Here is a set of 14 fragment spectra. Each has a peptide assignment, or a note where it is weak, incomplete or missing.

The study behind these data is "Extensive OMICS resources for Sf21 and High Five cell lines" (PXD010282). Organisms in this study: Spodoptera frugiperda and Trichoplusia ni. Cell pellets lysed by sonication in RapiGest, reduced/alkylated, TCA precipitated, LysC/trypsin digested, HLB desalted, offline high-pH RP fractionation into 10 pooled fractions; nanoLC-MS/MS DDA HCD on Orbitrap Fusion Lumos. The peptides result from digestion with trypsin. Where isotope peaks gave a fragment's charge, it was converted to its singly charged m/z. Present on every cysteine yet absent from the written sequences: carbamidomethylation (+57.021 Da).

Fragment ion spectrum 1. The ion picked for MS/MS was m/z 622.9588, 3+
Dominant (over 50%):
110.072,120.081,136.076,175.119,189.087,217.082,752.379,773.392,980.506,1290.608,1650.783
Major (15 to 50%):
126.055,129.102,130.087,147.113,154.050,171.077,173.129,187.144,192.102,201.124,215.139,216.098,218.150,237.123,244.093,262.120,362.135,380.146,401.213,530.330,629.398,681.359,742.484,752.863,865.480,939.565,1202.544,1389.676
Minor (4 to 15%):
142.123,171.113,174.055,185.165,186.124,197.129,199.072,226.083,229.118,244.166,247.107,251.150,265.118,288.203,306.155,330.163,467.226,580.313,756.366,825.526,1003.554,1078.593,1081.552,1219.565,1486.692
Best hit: SEFNVAW[+31.9898]IDSERPER (85%) / other (15%)
Intensity explained: 37% | Protein: Acetyl-CoA carboxylase isoform X1 (LOC118280471, A0A9R0E1S2)
Matched peaks:
* 120.081 = imm F
* 175.119 = y1
* 189.087 = a2
* 192.102 = y3-H2O(2+)
* 199.072 = b2-H2O
* 217.082 = b2
* 401.213 = y3
* 756.366 = y6-NH3
* 773.392 = y6
* 1202.544 = y9-NH3
* 1219.565 = y9
* 1290.608 = y10
* 1389.676 = y11
* 1486.692 = y12-NH3
* 1650.783 = y13

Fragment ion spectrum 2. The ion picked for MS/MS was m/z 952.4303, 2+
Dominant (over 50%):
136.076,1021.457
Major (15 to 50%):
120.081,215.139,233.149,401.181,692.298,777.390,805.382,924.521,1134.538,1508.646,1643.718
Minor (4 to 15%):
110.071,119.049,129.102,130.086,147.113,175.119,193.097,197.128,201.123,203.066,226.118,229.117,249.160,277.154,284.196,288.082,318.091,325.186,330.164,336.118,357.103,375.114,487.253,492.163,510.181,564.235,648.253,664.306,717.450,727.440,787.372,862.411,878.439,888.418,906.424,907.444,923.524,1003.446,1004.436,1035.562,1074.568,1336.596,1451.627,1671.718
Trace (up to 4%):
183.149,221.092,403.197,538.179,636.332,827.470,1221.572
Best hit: REDYQLTDISDDGYLT (99%)
Intensity explained: 70% | Protein: Eukaryotic translation initiation factor 5A (eIF-5A, P62925)
Matched peaks:
* 136.076 = imm Y
* 193.097 = int(GY-CO)
* 201.123 = int(IS)
* 203.066 = int(SD)
* 215.139 = y2-H2O
* 221.092 = int(GY)
* 229.117 = int(DI)
* 233.149 = y2
* 249.160 = int(YL-CO)
* 277.154 = int(YL)
* 288.082 = int(DDG)
* 318.091 = int(SDD)
* 330.164 = int(LTD)
* 336.118 = int(DGY)
* 375.114 = int(SDDG)
* 401.181 = b3
* 564.235 = b4
* 664.306 = a5
* 692.298 = b5
* 777.390 = a6
* 787.372 = b6-H2O
* 805.382 = b6
* 878.439 = a7
* 888.418 = b7-H2O
* 906.424 = b7
* 1003.446 = b8-H2O
* 1004.436 = b8-NH3
* 1021.457 = b8
* 1134.538 = b9
* 1221.572 = b10
* 1336.596 = b11
* 1451.627 = b12
* 1508.646 = b13
* 1643.718 = a14
* 1671.718 = b14

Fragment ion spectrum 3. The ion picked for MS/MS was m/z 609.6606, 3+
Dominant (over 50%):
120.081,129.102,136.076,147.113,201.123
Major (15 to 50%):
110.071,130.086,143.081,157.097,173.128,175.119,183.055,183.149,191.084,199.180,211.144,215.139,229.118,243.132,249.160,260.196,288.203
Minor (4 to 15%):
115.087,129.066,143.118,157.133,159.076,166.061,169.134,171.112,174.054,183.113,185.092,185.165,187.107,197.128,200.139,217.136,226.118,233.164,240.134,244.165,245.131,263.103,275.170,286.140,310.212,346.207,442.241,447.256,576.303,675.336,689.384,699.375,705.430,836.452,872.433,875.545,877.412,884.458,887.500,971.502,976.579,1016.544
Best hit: DINKEVYKFLETAGAK selected as M+1 (50%) / DLNKEVYKFLETAGAK selected as M+1 (50%)
I/L variants: identical fragment masses.
Matched peaks for the leading candidate:
* 120.081 = imm F
* 129.102 = y1-H2O
* 130.086 = y1-NH3
* 136.076 = imm Y
* 147.113 = y1
* 200.139 = y2-H2O
* 201.123 = a2
* 229.118 = b2
* 275.170 = y3
* 346.207 = y4
* 447.256 = y5
* 576.303 = y6
* 689.384 = y7
* 699.375 = b6
* 836.452 = y8

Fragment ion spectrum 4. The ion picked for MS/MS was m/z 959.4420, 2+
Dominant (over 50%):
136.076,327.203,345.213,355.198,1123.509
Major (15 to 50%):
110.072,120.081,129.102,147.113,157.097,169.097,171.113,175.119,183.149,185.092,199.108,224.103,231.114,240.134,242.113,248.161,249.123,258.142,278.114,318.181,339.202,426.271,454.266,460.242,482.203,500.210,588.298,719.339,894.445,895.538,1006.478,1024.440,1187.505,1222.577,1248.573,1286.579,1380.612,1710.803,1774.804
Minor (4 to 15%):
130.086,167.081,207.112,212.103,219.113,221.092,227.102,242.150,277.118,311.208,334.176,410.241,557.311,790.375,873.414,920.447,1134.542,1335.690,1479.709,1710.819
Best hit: EFPSGLVYSM[+15.9949]AMGADPTK selected as M+1 (99%)
Intensity explained: 56%
Matched peaks:
* 120.081 = imm F
* 129.102 = y1-H2O
* 130.086 = y1-NH3
* 136.076 = imm Y
* 147.113 = y1
* 224.103 = int(PSG-H2O)
* 242.113 = int(PSG)
* 248.161 = y2
* 249.123 = a2
* 277.118 = b2
* 327.203 = y3-H2O
* 345.213 = y3
* 355.198 = int(PSGL)
* 454.266 = int(PSGLV)
* 460.242 = y4
* 500.210 = b5-H2O
* 588.298 = y6
* 719.339 = y7
* 790.375 = y8
* 873.414 = y9-CH4SO
* 1024.440 = y10
* 1123.509 = y11-CH4SO
* 1134.542 = b11-CH4SO
* 1187.505 = y11
* 1222.577 = y12-CH4SO
* 1286.579 = y12
* 1479.709 = y15-CH4SO

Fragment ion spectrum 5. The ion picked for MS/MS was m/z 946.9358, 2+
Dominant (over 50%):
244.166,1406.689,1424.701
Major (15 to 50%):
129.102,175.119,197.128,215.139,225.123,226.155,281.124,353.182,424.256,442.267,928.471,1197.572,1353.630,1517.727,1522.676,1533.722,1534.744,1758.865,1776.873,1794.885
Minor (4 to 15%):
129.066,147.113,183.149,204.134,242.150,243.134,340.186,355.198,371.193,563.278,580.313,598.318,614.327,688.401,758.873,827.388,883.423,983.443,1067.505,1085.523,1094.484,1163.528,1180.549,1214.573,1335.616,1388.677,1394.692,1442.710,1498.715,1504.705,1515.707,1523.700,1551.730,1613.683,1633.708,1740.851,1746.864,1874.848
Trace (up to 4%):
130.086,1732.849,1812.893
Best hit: EIQPIESERDSS[+79.9663]PTPK (85%) / EIQPIESERDS[+79.9663]SPTPK (15%)
Localization is not certain.
Intensity explained: 47%
Matched peaks for the leading candidate:
* 129.102 = y1-H2O
* 130.086 = y1-NH3
* 147.113 = y1
* 215.139 = a2
* 225.123 = b2-H2O
* 226.155 = y2-H2O
* 242.150 = int(IQ)
* 243.134 = b2
* 244.166 = y2
* 340.186 = int(PIE)
* 353.182 = b3-H2O
* 371.193 = b3
* 424.256 = y4-H2O
* 442.267 = y4
* 598.318 = y6-H3PO4
* 1085.523 = y10-H3PO4
* 1180.549 = b10-NH3
* 1197.572 = b10
* 1214.573 = y11-H3PO4
* 1353.630 = b12-H3PO4
* 1424.701 = y13-H3PO4
* 1522.676 = y13
* 1551.730 = b14-H3PO4
* 1633.708 = y14-NH3

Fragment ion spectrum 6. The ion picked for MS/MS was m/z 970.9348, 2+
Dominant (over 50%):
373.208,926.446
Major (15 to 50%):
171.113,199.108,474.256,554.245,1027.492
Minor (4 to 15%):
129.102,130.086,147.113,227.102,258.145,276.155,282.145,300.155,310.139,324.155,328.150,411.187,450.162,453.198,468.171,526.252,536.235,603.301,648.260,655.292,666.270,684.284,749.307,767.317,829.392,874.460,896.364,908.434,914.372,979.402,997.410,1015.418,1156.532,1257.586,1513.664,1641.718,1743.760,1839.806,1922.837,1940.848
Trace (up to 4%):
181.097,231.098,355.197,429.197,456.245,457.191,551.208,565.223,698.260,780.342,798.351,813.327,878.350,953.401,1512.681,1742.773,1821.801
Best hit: TPTEN[-17.0265]GTTETPPEETPEK (75%) / other (25%)
Matched peaks:
* 129.102 = y1-H2O
* 130.086 = y1-NH3
* 147.113 = y1
* 171.113 = a2
* 181.097 = b2-H2O
* 199.108 = b2
* 227.102 = int(PE)
* 231.098 = int(TE)
* 258.145 = y2-H2O
* 276.155 = y2
* 282.145 = b3-H2O
* 300.155 = b3
* 310.139 = int(PTE-H2O)
* 324.155 = int(PPE)
* 328.150 = int(PTE)
* 355.197 = y3-H2O
* 373.208 = y3
* 411.187 = b4-H2O
* 429.197 = b4
* 453.198 = int(PPEE)
* 456.245 = y4-H2O
* 457.191 = int(PEET)
* 474.256 = y4
* 554.245 = int(PPEET)
* 565.223 = b6-H2O
* 603.301 = y5
* 666.270 = b7-H2O
* 684.284 = b7
* 767.317 = b8-H2O
* 829.392 = y7
* 896.364 = b9-H2O
* 908.434 = y8-H2O
* 914.372 = b9
* 926.446 = y8
* 997.410 = b10-H2O
* 1015.418 = b10
* 1027.492 = y9
* 1156.532 = y10
* 1257.586 = y11
* 1512.681 = y14
* 1641.718 = y15
* 1742.773 = y16
* 1821.801 = y17-H2O
* 1839.806 = y17
* 1940.848 = precursor

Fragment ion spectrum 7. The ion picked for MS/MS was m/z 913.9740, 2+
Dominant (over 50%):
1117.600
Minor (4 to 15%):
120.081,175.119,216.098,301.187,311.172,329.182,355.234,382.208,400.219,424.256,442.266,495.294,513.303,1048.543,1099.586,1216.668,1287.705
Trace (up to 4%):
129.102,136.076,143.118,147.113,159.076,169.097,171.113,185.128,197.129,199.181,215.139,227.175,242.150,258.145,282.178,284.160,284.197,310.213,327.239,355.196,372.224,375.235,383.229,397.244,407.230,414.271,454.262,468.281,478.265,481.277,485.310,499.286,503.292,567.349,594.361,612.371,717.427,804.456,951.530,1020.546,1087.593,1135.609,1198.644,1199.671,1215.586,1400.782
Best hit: SAGLLAVPS[+79.9663]FSTLQSLR (98%)
Intensity explained: 78%
Matched peaks:
* 120.081 = imm F
* 143.118 = int(GL-CO)
* 159.076 = b2
* 171.113 = int(GL)
* 175.119 = y1
* 185.128 = int(LA)
* 197.129 = int(VP)
* 199.181 = int(LL-CO)
* 215.139 = int(TL)
* 216.098 = b3
* 227.175 = int(LL)
* 242.150 = int(LQ)
* 284.197 = int(GLL)
* 301.187 = a4
* 311.172 = b4-H2O
* 329.182 = b4
* 355.234 = int(AGLL)
* 375.235 = y3
* 414.271 = a5
* 424.256 = b5-H2O
* 442.266 = b5
* 485.310 = a6
* 495.294 = b6-H2O
* 503.292 = y4
* 513.303 = b6
* 594.361 = b7-H2O
* 612.371 = b7
* 717.427 = y6
* 804.456 = y7
* 951.530 = y8
* 1020.546 = y9-H3PO4
* 1117.600 = y10-H3PO4
* 1215.586 = y10
* 1216.668 = y11-H3PO4
* 1287.705 = y12-H3PO4
* 1400.782 = y13-H3PO4

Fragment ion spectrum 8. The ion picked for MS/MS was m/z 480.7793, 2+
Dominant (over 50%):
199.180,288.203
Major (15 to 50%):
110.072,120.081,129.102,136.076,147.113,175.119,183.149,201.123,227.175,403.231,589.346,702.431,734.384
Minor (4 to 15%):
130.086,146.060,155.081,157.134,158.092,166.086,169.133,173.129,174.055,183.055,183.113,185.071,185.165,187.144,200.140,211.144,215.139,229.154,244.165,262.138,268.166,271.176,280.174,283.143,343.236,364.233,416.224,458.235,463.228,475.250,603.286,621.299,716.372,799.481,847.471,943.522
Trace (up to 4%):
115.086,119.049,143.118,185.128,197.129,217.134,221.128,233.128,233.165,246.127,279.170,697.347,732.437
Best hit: LIIW[+31.9898]DIR (85%) / LLLW[+31.9898]DIR (5%)
I/L variants: identical fragment masses.
Intensity explained: 43%
Matched peaks for the leading candidate:
* 158.092 = y1-NH3
* 175.119 = y1
* 199.180 = a2
* 227.175 = b2
* 271.176 = y2-NH3
* 288.203 = y2
* 403.231 = y3
* 603.286 = y4-H2O
* 621.299 = y4
* 716.372 = y5-H2O
* 734.384 = y5
* 847.471 = y6

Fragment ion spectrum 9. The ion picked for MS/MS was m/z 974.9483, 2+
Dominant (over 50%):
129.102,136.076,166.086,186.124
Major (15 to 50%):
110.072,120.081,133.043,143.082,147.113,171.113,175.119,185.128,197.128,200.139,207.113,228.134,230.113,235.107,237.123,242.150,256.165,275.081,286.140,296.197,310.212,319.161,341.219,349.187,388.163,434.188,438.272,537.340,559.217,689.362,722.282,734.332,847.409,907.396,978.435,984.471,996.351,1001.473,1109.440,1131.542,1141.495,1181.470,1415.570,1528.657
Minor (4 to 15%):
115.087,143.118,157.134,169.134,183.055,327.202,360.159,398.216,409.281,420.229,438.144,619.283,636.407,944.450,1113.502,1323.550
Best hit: AYGKPTACEYCNIIAAF (99%)
Intensity explained: 39%
Matched peaks:
* 120.081 = imm F
* 133.043 = imm C(cam)
* 136.076 = imm Y
* 166.086 = y1
* 207.113 = a2
* 235.107 = b2
* 237.123 = y2
* 256.165 = int(IAA)
* 327.202 = int(KPT)
* 341.219 = int(NII)
* 349.187 = int(YGK)
* 388.163 = int(CNI)
* 420.229 = b4
* 438.144 = int(YCN)
* 559.217 = int(PTACE)
* 689.362 = b7
* 722.282 = int(PTACEY)
* 978.435 = b9
* 1113.502 = a10
* 1141.495 = b10
* 1415.570 = b12
* 1528.657 = b13

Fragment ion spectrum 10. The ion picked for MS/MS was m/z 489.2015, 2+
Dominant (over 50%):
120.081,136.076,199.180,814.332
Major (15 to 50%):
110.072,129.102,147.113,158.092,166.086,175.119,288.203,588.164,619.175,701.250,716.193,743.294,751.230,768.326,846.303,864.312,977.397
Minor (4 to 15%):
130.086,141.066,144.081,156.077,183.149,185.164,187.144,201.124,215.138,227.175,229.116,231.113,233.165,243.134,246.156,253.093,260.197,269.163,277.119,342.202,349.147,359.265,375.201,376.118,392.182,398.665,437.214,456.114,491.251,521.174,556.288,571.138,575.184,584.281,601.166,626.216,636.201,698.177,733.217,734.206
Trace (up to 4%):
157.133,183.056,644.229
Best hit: LIDDEEED (65%) / other (35%)
Matched peaks:
* 199.180 = a2
* 227.175 = b2
* 342.202 = b3
* 521.174 = y4
* 636.201 = y5
* 733.217 = y6-H2O
* 751.230 = y6
* 846.303 = y7-H2O
* 864.312 = y7
* 977.397 = precursor

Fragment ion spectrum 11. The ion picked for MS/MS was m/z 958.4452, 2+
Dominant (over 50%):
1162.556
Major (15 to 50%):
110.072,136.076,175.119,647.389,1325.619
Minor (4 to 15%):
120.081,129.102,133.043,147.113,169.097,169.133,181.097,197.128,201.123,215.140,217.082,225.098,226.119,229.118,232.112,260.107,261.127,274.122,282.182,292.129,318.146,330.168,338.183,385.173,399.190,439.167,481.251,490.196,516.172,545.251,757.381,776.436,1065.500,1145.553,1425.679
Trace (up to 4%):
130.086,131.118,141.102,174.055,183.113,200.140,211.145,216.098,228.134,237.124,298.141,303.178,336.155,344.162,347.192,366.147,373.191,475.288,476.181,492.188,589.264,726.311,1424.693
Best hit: TDLCVYPCEEPLVYR selected as M+2 (99%)
Intensity explained: 60%
Matched peaks:
* 133.043 = imm C(cam)
* 136.076 = imm Y
* 175.119 = y1
* 201.123 = int(DL-CO)
* 211.145 = int(PL)
* 217.082 = b2
* 229.118 = int(DL)
* 232.112 = int(CV-CO)
* 260.107 = int(CV)
* 274.122 = int(LC)
* 330.168 = b3
* 338.183 = y2
* 373.191 = int(LCV)
* 490.196 = b4
* 589.264 = b5
* 647.389 = y5
* 726.311 = int(PCEEPL)
* 776.436 = y6
* 1065.500 = y8
* 1162.556 = y9
* 1325.619 = y10
* 1424.693 = y11

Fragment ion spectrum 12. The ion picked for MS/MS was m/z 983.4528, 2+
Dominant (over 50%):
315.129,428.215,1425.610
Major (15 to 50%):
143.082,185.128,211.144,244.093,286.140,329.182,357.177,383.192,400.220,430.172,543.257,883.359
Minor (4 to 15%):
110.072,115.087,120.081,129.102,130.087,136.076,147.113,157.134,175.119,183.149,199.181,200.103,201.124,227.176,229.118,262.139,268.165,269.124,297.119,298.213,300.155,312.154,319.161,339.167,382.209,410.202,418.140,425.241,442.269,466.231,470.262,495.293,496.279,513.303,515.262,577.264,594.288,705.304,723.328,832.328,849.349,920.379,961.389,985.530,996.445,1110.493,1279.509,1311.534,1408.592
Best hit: AAGDLIPW[+31.9898]NICEQFGDK (90%)
Intensity explained: 70%
Matched peaks:
* 115.087 = a2
* 120.081 = imm F
* 129.102 = y1-H2O
* 130.087 = y1-NH3
* 143.082 = b2
* 147.113 = y1
* 183.149 = int(IP-CO)
* 199.181 = int(LI-CO)
* 200.103 = b3
* 201.124 = int(DL-CO)
* 211.144 = int(IP)
* 227.176 = int(LI)
* 229.118 = int(DL)
* 244.093 = int(AGD)
* 262.139 = y2
* 286.140 = int(GDL)
* 297.119 = b4-H2O
* 315.129 = b4
* 319.161 = y3
* 357.177 = int(AGDL)
* 400.220 = a5
* 410.202 = b5-H2O
* 418.140 = int(CEQ)
* 428.215 = b5
* 430.172 = int(PW[+31.9898]N)
* 466.231 = y4
* 543.257 = int(IPW[+31.9898]N)
* 577.264 = y5-NH3
* 594.288 = y5
* 723.328 = y6
* 832.328 = int(PW[+31.9898]NICE)
* 883.359 = y7
* 996.445 = y8
* 1110.493 = y9
* 1311.534 = y10-NH3
* 1408.592 = y11-NH3
* 1425.610 = y11

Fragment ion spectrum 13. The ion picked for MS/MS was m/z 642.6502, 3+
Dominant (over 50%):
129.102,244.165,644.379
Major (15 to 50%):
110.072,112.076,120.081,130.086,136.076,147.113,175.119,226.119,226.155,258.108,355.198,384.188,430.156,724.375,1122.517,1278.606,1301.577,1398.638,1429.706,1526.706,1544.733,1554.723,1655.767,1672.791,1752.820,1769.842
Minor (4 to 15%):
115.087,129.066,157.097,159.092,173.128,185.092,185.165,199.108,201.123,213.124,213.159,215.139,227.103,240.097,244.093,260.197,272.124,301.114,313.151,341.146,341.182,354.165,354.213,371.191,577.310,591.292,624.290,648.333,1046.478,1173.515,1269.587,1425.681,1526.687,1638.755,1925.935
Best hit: [+27.9949]-KPQDNLRPEGDFEQPK (90%)
Intensity explained: 58%
Matched peaks:
* 120.081 = imm F
* 129.102 = a1
* 130.086 = y1-NH3
* 147.113 = y1
* 157.097 = b1
* 199.108 = int(PE-CO)
* 226.119 = int(PQ)
* 226.155 = a2
* 227.103 = int(PE)
* 240.097 = int(EQ-H2O)
* 244.093 = int(QD)
* 244.165 = y2
* 258.108 = int(EQ)
* 341.146 = int(PQD)
* 354.213 = a3
* 355.198 = y3-NH3
* 648.333 = y5
* 724.375 = int(PQDNLR)
* 1046.478 = y9
* 1278.606 = b11
* 1425.681 = b12
* 1429.706 = y12
* 1544.733 = y13
* 1554.723 = b13
* 1655.767 = y14-NH3
* 1672.791 = y14
* 1752.820 = y15-NH3
* 1769.842 = y15
* 1925.935 = precursor

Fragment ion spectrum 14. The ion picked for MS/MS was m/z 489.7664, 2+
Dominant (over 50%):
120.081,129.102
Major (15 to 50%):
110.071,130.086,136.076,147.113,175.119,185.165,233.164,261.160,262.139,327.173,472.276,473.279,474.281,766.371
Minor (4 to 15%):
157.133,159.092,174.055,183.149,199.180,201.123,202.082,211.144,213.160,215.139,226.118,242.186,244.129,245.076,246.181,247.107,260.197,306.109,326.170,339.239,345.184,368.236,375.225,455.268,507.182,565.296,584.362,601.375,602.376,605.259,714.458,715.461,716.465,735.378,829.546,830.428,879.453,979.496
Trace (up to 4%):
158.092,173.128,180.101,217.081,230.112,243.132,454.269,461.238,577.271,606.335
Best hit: VISNSW[+31.9898]LK (75%) / other (25%)
Matched peaks:
* 129.102 = y1-H2O
* 130.086 = y1-NH3
* 147.113 = y1
* 159.092 = imm W
* 185.165 = a2
* 213.160 = b2
* 242.186 = y2-H2O
* 260.197 = y2
* 461.238 = y3-NH3
* 565.296 = y4
* 766.371 = y6
* 879.453 = y7